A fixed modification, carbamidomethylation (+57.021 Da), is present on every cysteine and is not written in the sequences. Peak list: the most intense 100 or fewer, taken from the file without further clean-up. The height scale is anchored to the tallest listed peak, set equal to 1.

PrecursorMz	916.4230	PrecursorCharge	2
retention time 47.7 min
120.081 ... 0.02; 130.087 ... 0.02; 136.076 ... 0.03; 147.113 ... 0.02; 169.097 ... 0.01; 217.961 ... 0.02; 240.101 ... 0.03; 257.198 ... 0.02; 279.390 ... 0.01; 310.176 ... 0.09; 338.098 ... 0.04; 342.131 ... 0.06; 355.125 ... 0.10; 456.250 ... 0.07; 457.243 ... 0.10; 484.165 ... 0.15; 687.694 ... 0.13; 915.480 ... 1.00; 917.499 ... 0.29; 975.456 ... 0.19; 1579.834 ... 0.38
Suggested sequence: (+27.99)-NPDEVTKEEYAAFYK
Reliability: possible
Neutral mass: 1830.831 Da
Assignments: F immonium at 120.081; y1-NH3 at 130.087; Y immonium at 136.076; y1 at 147.113; b2 at 240.101; y2 at 310.176; b3-NH3 at 338.098; internal PDE at 342.131; b3 at 355.125; y3 at 457.243; b4 at 484.165

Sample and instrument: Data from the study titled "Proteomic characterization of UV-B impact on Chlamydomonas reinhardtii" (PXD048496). Organism: Chlamydomonas reinhardtii. Digestion protease: trypsin. For these measurements the instrument was Q Exactive HF.